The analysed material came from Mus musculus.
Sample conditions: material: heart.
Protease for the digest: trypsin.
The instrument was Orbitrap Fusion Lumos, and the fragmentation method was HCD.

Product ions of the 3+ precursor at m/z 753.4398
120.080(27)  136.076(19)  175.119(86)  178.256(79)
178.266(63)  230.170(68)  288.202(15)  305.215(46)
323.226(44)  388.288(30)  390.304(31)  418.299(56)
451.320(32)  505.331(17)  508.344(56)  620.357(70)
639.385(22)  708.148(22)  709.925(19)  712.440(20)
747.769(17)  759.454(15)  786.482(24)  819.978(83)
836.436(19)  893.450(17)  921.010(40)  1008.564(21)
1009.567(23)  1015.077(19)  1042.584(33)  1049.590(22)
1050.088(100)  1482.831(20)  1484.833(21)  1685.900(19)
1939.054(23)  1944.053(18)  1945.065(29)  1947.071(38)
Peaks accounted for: y1 (175.119) | y2 (288.202) | y7 (786.482) | y12²⁺ (819.978) | y14²⁺ (921.010) | b1 (418.299) | b2 (505.331) | b3 (620.357) | b5 (836.436) | b6 (893.450) | b14²⁺ (1042.584) | a1 (390.304) | precursor-NH3³⁺ (747.769) | imm(F) (120.080) | whole tag (305.215)
Ranking:
- (tmtpro)-ISDSEGFK(tmtpro)ANLSLLR 99%
Molecular formula: C88[13C]14H170N22[15N]4O30 | Monoisotopic mass: 2257.2927 Da | Cleavages seen: 8 of 14 | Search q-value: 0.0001 | From protein: Splicing factor, proline- and glutamine-rich (Sfpq, Q8VIJ6) | Residues: 264-278 | Order taken from the database: S4-E5, F7-K8, A9-L13